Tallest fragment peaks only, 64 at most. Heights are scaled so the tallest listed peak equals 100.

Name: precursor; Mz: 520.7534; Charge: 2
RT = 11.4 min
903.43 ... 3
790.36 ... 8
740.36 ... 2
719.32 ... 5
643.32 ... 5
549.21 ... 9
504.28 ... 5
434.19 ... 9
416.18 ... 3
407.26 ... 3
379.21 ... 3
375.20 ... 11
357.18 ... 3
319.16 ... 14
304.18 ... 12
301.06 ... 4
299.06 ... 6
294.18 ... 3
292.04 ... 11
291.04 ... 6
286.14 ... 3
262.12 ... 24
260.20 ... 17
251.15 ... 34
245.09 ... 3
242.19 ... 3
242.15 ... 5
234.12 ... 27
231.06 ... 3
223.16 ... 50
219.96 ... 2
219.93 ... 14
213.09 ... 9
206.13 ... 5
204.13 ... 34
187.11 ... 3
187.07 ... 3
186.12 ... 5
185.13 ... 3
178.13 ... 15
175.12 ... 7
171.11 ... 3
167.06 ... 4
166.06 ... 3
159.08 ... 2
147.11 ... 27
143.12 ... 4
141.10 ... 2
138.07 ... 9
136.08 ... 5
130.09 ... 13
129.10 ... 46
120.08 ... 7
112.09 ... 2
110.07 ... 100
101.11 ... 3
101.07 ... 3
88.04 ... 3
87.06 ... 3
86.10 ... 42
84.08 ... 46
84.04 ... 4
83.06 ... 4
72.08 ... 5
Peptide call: HLAGIDDDGK (prob. 99%)
Chemical formula: C43H69N13O17; Calculated mass: 1039.4934 Da; Matched intensity: 67%; Bonds covered: 9 of 9; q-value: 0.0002; Taxon: Saccharomyces cerevisiae; Measured neutral mass: 1039.492 Da
Labelled peaks: 110.07 imm H, 223.16 a2, 129.10 y1-18, 84.08 imm K-17, 86.10 imm L/I, 204.13 y2, 251.15 b2, 147.11 y1, 319.16 y3, 130.09 y1-17, 304.18 b3-18, 549.21 y5, 434.19 y4, 790.36 y8, 242.15 internal LAG, 186.12 y2-18, 719.32 y7, 143.12 internal GI-28, 101.11 imm K, 187.11 y2-17, 171.11 internal GI, 88.04 imm D, 379.21 b4, 903.43 y9, 185.13 internal LA, 416.18 y4-18, 286.14 internal GID, 231.06 internal DD

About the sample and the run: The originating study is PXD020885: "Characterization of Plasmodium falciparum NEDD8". The sample was sourced from Saccharomyces cerevisiae. The sample: strain: BY4741; material: anti-HA immunoprecipitate of cell lysate; genotype: rub1 deletion expressing HA-tagged P. falciparum NEDD8; treatment: anti-HA immunoprecipitation; medium: YPD; extract: in-gel tryptic digest. Digest: trypsin. Fragmentation by HCD; spectra measured on Q Exactive HF.